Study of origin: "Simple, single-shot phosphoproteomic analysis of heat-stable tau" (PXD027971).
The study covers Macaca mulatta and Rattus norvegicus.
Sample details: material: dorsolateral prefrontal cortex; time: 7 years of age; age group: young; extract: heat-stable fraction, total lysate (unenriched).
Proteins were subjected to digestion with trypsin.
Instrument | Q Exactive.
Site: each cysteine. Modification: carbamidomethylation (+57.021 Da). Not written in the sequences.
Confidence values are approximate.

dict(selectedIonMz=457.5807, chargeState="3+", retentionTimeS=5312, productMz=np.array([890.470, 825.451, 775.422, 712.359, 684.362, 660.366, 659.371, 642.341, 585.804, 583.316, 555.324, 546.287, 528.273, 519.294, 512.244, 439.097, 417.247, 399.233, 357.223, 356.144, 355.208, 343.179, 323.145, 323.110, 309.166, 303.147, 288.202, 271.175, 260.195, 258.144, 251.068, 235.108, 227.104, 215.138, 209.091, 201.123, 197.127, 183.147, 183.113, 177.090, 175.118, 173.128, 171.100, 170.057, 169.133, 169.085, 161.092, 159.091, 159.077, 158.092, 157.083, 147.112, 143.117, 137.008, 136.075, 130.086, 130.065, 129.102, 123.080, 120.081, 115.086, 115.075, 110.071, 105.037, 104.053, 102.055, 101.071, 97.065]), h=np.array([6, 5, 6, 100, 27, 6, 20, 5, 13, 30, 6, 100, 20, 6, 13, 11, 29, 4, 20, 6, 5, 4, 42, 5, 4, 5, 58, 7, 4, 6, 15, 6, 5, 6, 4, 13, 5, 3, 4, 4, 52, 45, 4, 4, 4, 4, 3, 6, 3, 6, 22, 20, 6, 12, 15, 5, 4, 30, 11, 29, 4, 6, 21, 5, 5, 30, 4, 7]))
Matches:
1. SLRPEEIEELR (0.99)
PTMs: none | Formula: C58H99N17O21 | Calculated monoisotopic mass: 1369.7201 Da | Error: +0.1 ppm | Matched intensity: 62% | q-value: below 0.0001 | Precursor neutral mass: 1369.720 Da
Labelled peaks: Imm-E = 102.06; y1-NH3 = 158.09; a2 = 173.13; y1 = 175.12; b2-H2O = 183.11; b2 = 201.12; int PE-H2O = 209.09; int PE = 227.10; y2-NH3 = 271.18; y2 = 288.20; int PEE = 356.14; b3 = 357.22; y3-H2O = 399.23; y3 = 417.25; int RPEE = 512.24; y4-H2O = 528.27; y4 = 546.29; a5 = 555.32; b5 = 583.32; y9²⁺ = 585.80; y10²⁺ = 642.34; y5 = 659.37; a6 = 684.36; b6 = 712.36; b7 = 825.45